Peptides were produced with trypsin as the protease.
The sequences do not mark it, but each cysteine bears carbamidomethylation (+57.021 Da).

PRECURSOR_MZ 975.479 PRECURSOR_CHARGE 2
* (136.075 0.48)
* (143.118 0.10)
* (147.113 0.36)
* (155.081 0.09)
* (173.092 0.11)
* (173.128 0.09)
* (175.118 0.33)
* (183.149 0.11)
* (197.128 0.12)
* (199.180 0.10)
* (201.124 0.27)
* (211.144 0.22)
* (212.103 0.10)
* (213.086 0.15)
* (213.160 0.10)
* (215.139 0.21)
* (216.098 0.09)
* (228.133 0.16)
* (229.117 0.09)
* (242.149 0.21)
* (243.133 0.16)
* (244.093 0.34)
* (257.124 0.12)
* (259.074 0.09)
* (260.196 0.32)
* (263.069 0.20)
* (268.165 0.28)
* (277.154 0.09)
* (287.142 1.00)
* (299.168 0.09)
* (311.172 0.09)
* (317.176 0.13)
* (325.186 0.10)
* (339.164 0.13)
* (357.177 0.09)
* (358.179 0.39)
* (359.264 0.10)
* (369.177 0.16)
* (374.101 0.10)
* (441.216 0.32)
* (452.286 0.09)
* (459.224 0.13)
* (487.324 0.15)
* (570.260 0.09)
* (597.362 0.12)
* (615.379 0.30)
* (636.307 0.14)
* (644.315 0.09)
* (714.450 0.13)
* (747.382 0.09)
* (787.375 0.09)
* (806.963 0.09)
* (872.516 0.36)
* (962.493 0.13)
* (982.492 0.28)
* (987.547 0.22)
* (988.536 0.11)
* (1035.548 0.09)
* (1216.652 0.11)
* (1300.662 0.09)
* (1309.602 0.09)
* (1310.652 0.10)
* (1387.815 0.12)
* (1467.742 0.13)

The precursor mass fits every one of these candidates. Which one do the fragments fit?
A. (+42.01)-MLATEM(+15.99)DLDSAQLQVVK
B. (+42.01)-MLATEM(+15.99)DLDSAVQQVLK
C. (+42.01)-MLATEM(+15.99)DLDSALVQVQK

Candidate B, (+42.01)-MLATEM(+15.99)DLDSAVQQVLK. b and y ions that find a matching peak: 7 for A, 11 for B and 7 for C.

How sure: 0.99
Fragment matches:
| m/z | ion |
|---|---|
| 147.113 | y1 |
| 260.196 | y2 |
| 287.142 | b2 |
| 299.168 | int. AVQ |
| 358.179 | b3 |
| 359.264 | y3 |
| 441.216 | b4-H2O |
| 459.224 | b4 |
| 487.324 | y4 |
| 570.260 | b5-H2O |
| 615.379 | y5 |
| 714.450 | y6 |
| 872.516 | y8 |
| 987.547 | y9 |